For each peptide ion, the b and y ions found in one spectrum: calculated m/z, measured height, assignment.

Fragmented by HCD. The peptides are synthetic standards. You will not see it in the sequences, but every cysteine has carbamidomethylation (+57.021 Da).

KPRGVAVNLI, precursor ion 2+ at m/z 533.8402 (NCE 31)
132.102 9 y1
226.155 1 b2
245.186 32 y2
305.195 4 b6 2+
354.729 16 b7 2+
359.229 4 y3
382.256 2 b3
411.751 86 b8 2+
468.293 44 b9 2+
538.346 6 b5
609.383 14 b6
708.452 34 b7
822.494 100 b8
841.525 2 y8
935.578 13 b9
938.578 10 y9

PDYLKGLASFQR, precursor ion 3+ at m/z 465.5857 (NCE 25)
175.119 4 y1
213.087 23 b2
225.627 1 y3 2+
269.143 4 y4 2+
303.178 7 y2
304.661 3 y5 2+
309.168 1 b5 2+
337.679 2 b6 2+
361.203 1 y6 2+
376.150 18 b3
394.221 11 b7 2+
429.740 6 b8 2+
450.246 16 y3
453.761 23 y8 2+
473.256 2 b9 2+
489.234 12 b4
510.303 14 y9 2+
537.278 52 y4
591.835 56 y10 2+
608.315 53 y5
617.329 4 b5
649.349 100 y11 2+
674.351 4 b6
721.399 6 y6
778.421 29 y7
787.435 2 b7
858.472 2 b8
906.516 5 y8

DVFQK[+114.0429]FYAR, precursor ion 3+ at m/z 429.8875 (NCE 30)
175.119 32 y1
205.113 2 y3 2+
215.103 31 b2
246.156 30 y2
278.648 1 y4 2+
362.171 4 b3
399.716 12 y5 2+
409.219 83 y3
463.746 7 y6 2+
490.230 1 b4
537.280 20 y7 2+
556.288 100 y4
732.367 2 b5
798.426 66 y5
926.484 9 y6

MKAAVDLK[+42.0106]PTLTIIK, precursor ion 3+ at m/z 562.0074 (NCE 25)
147.113 1 y1
260.143 1 b2
365.202 1 b7 2+
393.260 32 y7 2+
402.217 1 b4
450.255 7 b8 2+
474.329 2 y4
478.313 6 y8 2+
501.285 4 b5
587.413 2 y5
616.312 5 b6
688.460 4 y6
729.396 13 b7
785.513 100 y7
899.502 10 b8
955.619 3 y8

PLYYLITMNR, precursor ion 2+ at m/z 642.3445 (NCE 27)
175.119 3 y1
211.144 62 b2
289.162 3 y2
374.207 36 b3
420.202 7 y3
521.250 29 y4
537.271 19 b4
634.334 47 y5
650.355 16 b5
747.418 42 y6
763.439 6 b6
864.487 1 b7
910.482 61 y7
1073.545 100 y8
1186.629 19 y9

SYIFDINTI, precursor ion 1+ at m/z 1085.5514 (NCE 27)
251.103 68 b2
347.193 8 y3
364.187 85 b3
511.255 14 b4
626.282 100 b5
722.372 9 y6
739.366 33 b6
853.409 7 b7
954.457 11 b8

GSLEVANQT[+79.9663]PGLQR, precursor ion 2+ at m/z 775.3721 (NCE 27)
175.119 11 y1
258.145 9 b3
303.178 13 y2
387.187 40 b4
416.262 7 y3
440.208 6 y7 2+
473.283 5 y4
486.256 21 b5
557.293 15 b6
570.336 100 y5
582.282 8 y10 2+
646.803 3 y11 2+
671.336 3 b7
703.345 3 y12 2+
751.350 15 y6
799.394 5 b8
879.408 8 y7
980.408 4 b9
993.451 53 y8
1064.488 83 y9
1163.557 34 y10
1292.599 7 y11

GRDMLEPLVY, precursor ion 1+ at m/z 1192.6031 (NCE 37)
182.081 6 y1
214.130 19 b2
281.150 18 y2
329.157 50 b3
460.197 21 b4
491.286 15 y4
573.281 31 b5
702.324 100 b6
799.377 6 b7
912.461 18 b8
1011.529 11 b9

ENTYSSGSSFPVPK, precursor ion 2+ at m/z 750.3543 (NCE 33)
147.113 12 y1
244.093 24 b2
244.166 100 y2
343.234 4 y3
345.140 17 b3
440.287 41 y4
587.355 7 y5
674.387 5 y6
761.419 6 y7
818.441 20 y8
905.473 28 y9
992.505 44 y10
1155.568 15 y11
1256.616 6 y12